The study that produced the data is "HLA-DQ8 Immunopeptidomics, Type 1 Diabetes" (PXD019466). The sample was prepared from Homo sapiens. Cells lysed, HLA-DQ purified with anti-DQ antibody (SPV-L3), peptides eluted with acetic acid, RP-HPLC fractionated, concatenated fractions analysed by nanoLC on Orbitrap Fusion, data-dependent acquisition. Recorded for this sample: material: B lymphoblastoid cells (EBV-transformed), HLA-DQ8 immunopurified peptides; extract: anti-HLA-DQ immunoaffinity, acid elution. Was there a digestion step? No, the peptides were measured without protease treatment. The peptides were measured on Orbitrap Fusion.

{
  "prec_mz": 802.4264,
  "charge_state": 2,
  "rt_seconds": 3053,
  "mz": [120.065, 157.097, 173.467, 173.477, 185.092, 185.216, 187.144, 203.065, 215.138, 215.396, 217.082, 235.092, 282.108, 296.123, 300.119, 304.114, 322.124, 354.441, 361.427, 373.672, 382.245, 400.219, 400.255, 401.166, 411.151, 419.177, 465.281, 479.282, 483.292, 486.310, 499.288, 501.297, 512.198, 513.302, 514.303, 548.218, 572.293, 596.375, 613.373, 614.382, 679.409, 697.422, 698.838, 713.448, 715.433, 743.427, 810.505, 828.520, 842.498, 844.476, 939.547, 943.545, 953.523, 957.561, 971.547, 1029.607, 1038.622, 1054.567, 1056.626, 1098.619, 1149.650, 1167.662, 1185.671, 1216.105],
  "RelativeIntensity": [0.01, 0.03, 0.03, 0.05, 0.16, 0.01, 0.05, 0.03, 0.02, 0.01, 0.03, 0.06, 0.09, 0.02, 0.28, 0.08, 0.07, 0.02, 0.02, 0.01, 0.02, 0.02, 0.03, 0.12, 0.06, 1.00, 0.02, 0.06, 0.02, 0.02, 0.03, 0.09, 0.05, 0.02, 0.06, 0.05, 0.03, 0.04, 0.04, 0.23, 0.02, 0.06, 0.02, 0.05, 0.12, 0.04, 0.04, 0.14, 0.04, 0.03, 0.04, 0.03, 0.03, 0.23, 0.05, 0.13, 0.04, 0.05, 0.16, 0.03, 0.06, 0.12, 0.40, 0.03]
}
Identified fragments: y1 = 120.065; y2 = 235.092; y3 = 322.124; y4 = 419.177; y5 = 548.218; b2 = 215.138; b4 = 400.255; b5 = 501.297; b6 = 614.382; b7 = 715.433; b8 = 828.520; b9 = 957.561; b9++ = 479.282; b10 = 1056.626; b11 = 1185.671; y2-H2O = 217.082; y3-H2O = 304.114; y4-H2O = 401.166; b4-H2O = 382.245; b5-H2O = 483.292; b6-H2O = 596.375; b7-H2O = 697.422; b8-H2O = 810.505; b9-H2O = 939.547; b10-H2O = 1038.622; b11-H2O = 1167.662; a2 = 187.144; internal-PS-CO = 157.097; internal-PS = 185.092; internal-SD = 203.065; internal-PSD-H2O = 282.108; internal-PSD = 300.119
Candidate sequences:
- LTGKTITLEVEPSDT (prob. 99%)
Monoisotopic mass: 1602.8352 Da | Error: +1.9 ppm | Explained intensity: 77% | Neutral mass: 1602.838 Da | Residues whose order the peaks leave open: L1-T2, G3-K4